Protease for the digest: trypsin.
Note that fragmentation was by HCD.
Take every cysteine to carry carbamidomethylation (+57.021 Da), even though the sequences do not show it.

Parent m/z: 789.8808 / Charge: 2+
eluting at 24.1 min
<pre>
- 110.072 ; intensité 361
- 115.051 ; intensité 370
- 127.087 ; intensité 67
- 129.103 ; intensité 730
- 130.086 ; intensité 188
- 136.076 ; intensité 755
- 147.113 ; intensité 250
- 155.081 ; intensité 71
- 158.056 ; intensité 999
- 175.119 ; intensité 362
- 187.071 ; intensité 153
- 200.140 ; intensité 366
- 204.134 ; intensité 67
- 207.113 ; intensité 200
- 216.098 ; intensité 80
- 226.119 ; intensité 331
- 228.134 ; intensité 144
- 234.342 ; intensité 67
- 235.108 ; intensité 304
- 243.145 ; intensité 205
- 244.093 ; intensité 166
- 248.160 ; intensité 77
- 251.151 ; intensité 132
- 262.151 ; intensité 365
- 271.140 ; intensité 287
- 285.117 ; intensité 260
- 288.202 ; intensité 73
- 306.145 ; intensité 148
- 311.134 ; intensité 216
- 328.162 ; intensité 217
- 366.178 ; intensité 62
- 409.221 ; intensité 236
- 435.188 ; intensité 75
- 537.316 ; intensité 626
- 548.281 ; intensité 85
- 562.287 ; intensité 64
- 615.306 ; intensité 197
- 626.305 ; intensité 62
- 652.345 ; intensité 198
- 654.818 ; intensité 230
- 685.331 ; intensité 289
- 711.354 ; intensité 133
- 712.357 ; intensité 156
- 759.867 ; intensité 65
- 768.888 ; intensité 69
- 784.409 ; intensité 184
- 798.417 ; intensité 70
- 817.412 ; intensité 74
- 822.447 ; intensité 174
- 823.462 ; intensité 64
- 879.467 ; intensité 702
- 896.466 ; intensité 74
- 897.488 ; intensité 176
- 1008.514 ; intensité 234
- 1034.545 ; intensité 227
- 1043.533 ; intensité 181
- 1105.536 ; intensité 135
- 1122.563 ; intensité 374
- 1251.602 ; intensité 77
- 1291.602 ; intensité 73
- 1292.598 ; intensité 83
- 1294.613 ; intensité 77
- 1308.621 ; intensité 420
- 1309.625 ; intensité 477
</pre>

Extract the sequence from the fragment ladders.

Precursor m/z 789.8808, charge 2+, neutral mass 1577.747 Da.

In the y series, reading runs from the C-terminus and begins at water plus a proton (19.018):
y1 175.119: +156.101 = R
y2 262.151: +87.032 = S
y3 409.221: +147.070 = F
y4 537.316: +128.095 = K
y5 652.345: +115.029 = D
y7 822.447: +170.102 = a gap consistent with A + V, or G + L/I
y8 879.467: +57.020 = G
y9 1008.514: +129.047 = E
y10 1122.563: +114.049 = N
y11 1251.602: +129.039 = E
y12 1308.621: +57.019 = G
From the last y ion up to MH+: 270.13 = a gap consistent with N + R

b ladder, starting at 1.007 for a proton, read from the N-terminus:
b1 158.056: +157.049 = N with the terminal +43.01
b2 271.140: +113.084 = L/I
b3 328.162: +57.022 = G

That gives (carb)-NLGENEG{170.102}DKFSR; these steps do not settle the rest. L = Leu or Ile.

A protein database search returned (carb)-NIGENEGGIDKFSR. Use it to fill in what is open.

The gap of 170.102 is GI, calculated 170.106.
Whole peptide: calculated 1577.743 Da, measured 1577.747.

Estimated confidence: secure, 99%
Annotated peaks:
158.056: b1
879.467: y8
537.316: y4
1309.625: y12 isotope
1308.621: y12
1122.563: y10
115.051: GG internal
262.151: y2
175.119: y1
235.108: FS internal
271.140: b2
409.221: y3
1008.514: y9
654.818: y12^2+
328.162: b3
311.134: b3-17
243.145: a2
207.113: FS-28 internal
652.345: y5
822.447: y7
244.093: EN internal
187.071: GE internal
228.134: GGI internal
1105.536: y10-17
711.354: y13^2+
1292.598: y12-17 isotope
216.098: EN-28 internal
1251.602: y11
1291.602: y12-17
626.305: y11^2+